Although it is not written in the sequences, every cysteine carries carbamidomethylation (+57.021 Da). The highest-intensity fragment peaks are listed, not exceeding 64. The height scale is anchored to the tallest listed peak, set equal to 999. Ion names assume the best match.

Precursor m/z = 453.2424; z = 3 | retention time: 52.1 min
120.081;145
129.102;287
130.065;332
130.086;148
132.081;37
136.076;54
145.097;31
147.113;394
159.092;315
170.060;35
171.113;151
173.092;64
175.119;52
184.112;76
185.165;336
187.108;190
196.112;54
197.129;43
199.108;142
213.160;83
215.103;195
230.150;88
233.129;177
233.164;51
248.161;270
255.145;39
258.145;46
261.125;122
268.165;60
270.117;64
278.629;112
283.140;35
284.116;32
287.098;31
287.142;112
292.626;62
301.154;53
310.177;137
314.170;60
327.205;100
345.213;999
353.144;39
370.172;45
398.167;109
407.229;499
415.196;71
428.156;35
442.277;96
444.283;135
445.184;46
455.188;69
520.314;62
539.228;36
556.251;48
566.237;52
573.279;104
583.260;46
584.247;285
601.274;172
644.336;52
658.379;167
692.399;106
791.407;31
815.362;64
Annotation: {"147.113": "y1", "248.161": "y2", "345.213": "y3", "444.283": "y4", "658.379": "y6", "301.154": "b3", "415.196": "b4", "601.274": "b5", "815.362": "b7", "129.102": "y1-H2O", "130.086": "y1-NH3", "230.150": "y2-H2O", "327.205": "y3-H2O", "283.140": "b3-H2O", "398.167": "b4-NH3", "583.260": "b5-H2O", "584.247": "b5-NH3", "292.626": "b5-NH3²⁺", "573.279": "a5", "171.113": "internal-PT-CO", "187.108": "internal-VD-CO", "197.129": "internal-VP", "199.108": "internal-PT", "215.103": "internal-VD", "287.098": "internal-GDN", "314.170": "internal-VDV", "159.092": "Imm-W"}
Proposed peptides: {"KGDNWVDVVPTK": "99%"}
Mods: none | Calculated monoisotopic mass: 1356.7038 Da | Precursor error: +1.2 ppm | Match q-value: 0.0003 | Taxon: Treponema denticola | Order taken from the database: K1-D3

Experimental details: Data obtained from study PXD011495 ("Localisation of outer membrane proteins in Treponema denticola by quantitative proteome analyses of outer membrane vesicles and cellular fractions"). The sample derives from Treponema denticola ATCC 35405. Label-free proteomics of Treponema denticola outer membrane vesicles and cellular fractions to localise outer membrane proteins and lipoproteins. Whole cell samples are compared with other fractions across replicates. Experimental condition: strain: ATCC 35405. Proteins were digested with trypsin. The instrument in this experiment was Q Exactive; ions were fragmented by HCD.